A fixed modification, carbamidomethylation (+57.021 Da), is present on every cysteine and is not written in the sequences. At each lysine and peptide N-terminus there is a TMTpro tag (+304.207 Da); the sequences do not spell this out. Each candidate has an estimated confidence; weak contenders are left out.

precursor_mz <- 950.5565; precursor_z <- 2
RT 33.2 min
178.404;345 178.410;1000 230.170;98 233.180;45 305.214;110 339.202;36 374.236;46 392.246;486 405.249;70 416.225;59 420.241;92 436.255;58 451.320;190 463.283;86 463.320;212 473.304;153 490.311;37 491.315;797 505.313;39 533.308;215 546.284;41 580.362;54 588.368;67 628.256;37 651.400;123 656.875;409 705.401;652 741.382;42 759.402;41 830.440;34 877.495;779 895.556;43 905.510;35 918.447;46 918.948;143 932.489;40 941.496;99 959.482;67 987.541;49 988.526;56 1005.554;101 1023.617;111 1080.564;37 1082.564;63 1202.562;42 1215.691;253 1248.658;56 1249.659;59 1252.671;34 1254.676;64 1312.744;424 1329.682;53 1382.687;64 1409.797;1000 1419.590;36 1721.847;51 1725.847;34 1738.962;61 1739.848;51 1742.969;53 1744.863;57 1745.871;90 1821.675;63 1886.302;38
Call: SVPPPIQPEAEK
Reliability: confident, 99%
Formula: C74[13C]14H144N16[15N]4O25; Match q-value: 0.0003; From protein: Protein PRRC2C (PRRC2C, Q9Y520); Location: 1075-1086; Species: Homo sapiens; Neutral mass: 1899.098 Da; Termini: one end was not made by the enzyme; Stretches of unproven order: P5-I6, P8-E9
Identified fragments:
178.404;345[unassigned] 178.410;1000[unassigned] 230.170;98[unassigned] 233.180;45[unassigned] 305.214;110[cleaved tag] 339.202;36[internal PIQ] 374.236;46[unassigned] 392.246;486[b1] 405.249;70[internal PPPI] 416.225;59[unassigned] 420.241;92[unassigned] 436.255;58[internal PPIQ] 451.320;190[y1] 463.283;86[unassigned] 463.320;212[a2] 473.304;153[b2-H2O] 490.311;37[unassigned] 491.315;797[b2] 505.313;39[unassigned] 533.308;215[internal PPPIQ] 546.284;41[unassigned] 580.362;54[y2] 588.368;67[b3] 628.256;37[unassigned] 651.400;123[y3] 656.875;409[y9^2] 705.401;652[y10^2] 741.382;42[unassigned] 759.402;41[unassigned] 830.440;34[unassigned] 877.495;779[y5] 895.556;43[b6] 905.510;35[unassigned] 918.447;46[unassigned] 918.948;143[unassigned] 932.489;40[unassigned] 941.496;99[unassigned] 959.482;67[unassigned] 987.541;49[y6-H2O] 988.526;56[y6-NH3] 1005.554;101[y6] 1023.617;111[b7] 1080.564;37[unassigned] 1082.564;63[unassigned] 1202.562;42[unassigned] 1215.691;253[y8] 1248.658;56[unassigned] 1249.659;59[unassigned] 1252.671;34[unassigned] 1254.676;64[unassigned] 1312.744;424[y9] 1329.682;53[unassigned] 1382.687;64[unassigned] 1409.797;1000[y10] 1419.590;36[unassigned] 1721.847;51[unassigned] 1725.847;34[unassigned] 1738.962;61[unassigned] 1739.848;51[unassigned] 1742.969;53[unassigned] 1744.863;57[unassigned] 1745.871;90[unassigned] 1821.675;63[unassigned] 1886.302;38[unassigned]

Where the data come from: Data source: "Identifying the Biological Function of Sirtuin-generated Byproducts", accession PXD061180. Sample from Homo sapiens. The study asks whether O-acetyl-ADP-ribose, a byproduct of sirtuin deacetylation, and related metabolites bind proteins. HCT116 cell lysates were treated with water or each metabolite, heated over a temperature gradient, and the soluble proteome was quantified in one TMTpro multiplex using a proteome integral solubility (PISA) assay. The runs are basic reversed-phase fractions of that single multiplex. Sample conditions: strain: HCT116; material: cell lysate; extract: soluble fraction after 48-58 °C heat gradient; multiplexed treatments: water control, O-acetyl-ADP-ribose, ADP-ribose, nicotinamide, NAD, AMP (1 mM each). The digest was prepared with trypsin. How were the spectra acquired? On Orbitrap Fusion Lumos, using HCD.